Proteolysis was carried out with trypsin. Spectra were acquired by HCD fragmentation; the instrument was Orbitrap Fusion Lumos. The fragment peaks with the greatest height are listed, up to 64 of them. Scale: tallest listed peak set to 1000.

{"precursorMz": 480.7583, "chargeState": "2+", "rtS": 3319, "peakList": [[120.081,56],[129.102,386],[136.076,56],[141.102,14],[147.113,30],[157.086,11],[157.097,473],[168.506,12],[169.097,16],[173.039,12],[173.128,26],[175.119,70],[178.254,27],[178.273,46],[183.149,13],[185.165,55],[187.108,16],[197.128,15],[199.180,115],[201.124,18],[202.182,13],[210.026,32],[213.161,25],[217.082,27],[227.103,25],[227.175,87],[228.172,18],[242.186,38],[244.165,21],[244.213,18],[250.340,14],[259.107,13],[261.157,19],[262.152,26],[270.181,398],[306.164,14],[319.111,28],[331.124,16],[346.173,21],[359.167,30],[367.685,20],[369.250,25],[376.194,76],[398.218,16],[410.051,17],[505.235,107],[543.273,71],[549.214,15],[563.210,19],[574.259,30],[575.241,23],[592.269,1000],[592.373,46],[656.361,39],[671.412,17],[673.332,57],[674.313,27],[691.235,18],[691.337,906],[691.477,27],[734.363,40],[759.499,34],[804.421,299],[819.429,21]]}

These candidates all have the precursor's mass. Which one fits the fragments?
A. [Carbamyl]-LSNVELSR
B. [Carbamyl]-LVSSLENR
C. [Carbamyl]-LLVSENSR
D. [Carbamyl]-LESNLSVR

C, namely [Carbamyl]-LLVSENSR.

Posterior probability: 0.85
Fragment assignments: 592.269 (y5) | 691.337 (y6) | 157.097 (b1) | 270.181 (b2) | 129.102 (a1) | 804.421 (y7) | 505.235 (y4) | 376.194 (y3) | 175.119 (y1) | 673.332 (y6-H2O) | 185.165 (internal-LV-CO) | 242.186 (a2) | 574.259 (y5-H2O) | 359.167 (y3-NH3) | 217.082 (internal-SE) | 674.313 (y6-NH3) | 262.152 (y2) | 369.250 (b3) | 213.161 (internal-LV) | 575.241 (y5-NH3) | 346.173 (y6²⁺) | 331.124 (internal-SEN) | 169.097 (internal-VS-H2O) | 187.108 (internal-VS)